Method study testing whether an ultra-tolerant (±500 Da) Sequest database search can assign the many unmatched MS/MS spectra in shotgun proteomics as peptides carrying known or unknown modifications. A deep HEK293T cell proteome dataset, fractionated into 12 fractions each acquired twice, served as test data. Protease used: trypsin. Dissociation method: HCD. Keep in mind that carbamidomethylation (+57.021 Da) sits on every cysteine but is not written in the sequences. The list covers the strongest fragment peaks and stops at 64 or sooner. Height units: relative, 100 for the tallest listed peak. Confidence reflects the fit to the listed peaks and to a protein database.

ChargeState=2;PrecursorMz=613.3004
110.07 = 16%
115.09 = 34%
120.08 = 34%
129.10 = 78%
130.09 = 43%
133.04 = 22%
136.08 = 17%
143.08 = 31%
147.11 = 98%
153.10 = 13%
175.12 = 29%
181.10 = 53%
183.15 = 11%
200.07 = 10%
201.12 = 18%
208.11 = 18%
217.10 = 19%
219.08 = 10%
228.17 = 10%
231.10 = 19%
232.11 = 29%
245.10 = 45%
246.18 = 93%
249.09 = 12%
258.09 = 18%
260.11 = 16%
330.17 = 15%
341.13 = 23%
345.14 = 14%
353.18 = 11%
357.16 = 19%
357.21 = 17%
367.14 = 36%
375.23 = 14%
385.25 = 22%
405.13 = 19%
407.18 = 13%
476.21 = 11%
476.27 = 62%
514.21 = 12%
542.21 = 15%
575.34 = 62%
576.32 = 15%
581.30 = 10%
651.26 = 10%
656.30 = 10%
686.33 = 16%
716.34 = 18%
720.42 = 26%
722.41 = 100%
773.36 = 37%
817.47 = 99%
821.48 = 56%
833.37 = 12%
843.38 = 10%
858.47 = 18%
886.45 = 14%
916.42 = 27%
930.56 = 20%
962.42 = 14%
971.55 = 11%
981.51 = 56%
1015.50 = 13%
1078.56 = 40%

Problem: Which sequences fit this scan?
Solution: M(ox)PCVFVTEVK [near certain]

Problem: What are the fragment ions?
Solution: y6 722.41 | y1 147.11 | y2 246.18 | y1-H2O 129.10 | y5 575.34 | y4 476.27 | y7 821.48 | y8 981.51 | b2-CH4SO 181.10 | b2 245.10 | y1-NH3 130.09 | y9 1078.56 | immonium F 120.08 | CV-CO internal 232.11 | b8-CH4SO 916.42 | b3-CH4SO 341.13 | immonium C(cam) 133.04 | b3 405.13 | TE internal 231.10 | a2 217.10 | VT internal 201.12 | PC internal 258.09 | y3-H2O 357.21 | CV internal 260.11 | b6-CH4SO 686.33 | VTE internal 330.17 | y3 375.23 | b8-H2O 962.42 | CVF internal 407.18 | b7-H2O 833.37 | parent-CH4SO^2 581.30 | y2-H2O 228.17 | b5 651.26

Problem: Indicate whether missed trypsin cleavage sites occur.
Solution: Count: 0.

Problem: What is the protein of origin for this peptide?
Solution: RNA ligase 1 (RLIG1, Q8N999), residues 11 to 20.

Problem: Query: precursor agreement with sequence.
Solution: The calculated m/z comes out at 613.3014, for an error of -1.6 ppm.